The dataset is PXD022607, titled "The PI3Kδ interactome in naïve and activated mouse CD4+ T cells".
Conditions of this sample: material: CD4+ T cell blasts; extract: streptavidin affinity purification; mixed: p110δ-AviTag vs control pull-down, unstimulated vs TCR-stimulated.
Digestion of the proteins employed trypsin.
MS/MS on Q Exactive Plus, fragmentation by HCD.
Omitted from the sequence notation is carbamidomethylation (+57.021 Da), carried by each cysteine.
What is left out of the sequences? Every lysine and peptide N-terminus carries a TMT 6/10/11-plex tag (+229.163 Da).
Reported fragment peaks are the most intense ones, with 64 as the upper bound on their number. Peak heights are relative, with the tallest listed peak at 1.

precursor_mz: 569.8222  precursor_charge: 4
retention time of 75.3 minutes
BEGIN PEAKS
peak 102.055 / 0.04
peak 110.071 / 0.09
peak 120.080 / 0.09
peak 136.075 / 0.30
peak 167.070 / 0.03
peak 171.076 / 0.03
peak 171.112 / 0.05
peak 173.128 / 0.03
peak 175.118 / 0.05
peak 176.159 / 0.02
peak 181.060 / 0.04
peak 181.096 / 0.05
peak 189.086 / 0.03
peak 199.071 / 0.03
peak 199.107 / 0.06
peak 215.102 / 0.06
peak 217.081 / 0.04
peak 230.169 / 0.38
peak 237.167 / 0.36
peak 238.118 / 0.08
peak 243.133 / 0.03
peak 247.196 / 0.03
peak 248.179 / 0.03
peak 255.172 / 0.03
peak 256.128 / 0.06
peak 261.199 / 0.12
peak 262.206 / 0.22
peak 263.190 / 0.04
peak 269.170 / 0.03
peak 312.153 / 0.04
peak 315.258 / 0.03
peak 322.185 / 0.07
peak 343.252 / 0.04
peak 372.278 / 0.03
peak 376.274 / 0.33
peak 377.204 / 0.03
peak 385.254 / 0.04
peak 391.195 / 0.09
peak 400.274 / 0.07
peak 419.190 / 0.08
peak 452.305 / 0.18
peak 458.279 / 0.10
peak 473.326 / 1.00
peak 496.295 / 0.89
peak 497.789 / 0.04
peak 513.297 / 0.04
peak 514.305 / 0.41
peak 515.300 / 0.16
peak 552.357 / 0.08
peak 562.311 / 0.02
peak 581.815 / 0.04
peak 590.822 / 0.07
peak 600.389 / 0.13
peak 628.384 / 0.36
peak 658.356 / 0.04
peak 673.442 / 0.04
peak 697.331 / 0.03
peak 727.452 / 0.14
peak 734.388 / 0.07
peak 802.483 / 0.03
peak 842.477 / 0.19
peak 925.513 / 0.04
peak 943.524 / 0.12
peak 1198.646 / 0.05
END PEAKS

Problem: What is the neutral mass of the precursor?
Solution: Taking the proton mass 1.00728 off the m/z and then multiplying by 4 gives 2275.260 Da.

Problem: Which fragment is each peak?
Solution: [(376.27, "y1 +K"), (473.33, "y2 +P"), (237.17, "y2++"), (673.44, "y4 +SL"), (802.48, "y5 +E"), (343.25, "b1 +L"), (458.28, "b2 +D"), (515.30, "b3 +G"), (628.38, "b4 +L"), (727.45, "b5 +V"), (842.48, "b6 +D"), (943.52, "b7 +T"), (1198.65, "b10 +PTG"), (925.51, "b7-H2O"), (315.26, "a1"), (600.39, "a4"), (171.11, "GL internal"), (181.10, "TP-H2O internal"), (189.09, "DT-CO internal"), (199.07, "DT-H2O internal"), (199.11, "TP internal"), (215.10, "VD internal"), (217.08, "DT internal"), (238.12, "PTG-H2O internal"), (243.13, "IE internal"), (256.13, "PTG internal"), (419.19, "PTGY internal"), (102.06, "Imm-E"), (136.08, "Imm-Y"), (230.17, "cleaved tag")]

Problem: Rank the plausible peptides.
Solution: LDGLVDTPTGYIESLPK
Confidence in the match: confident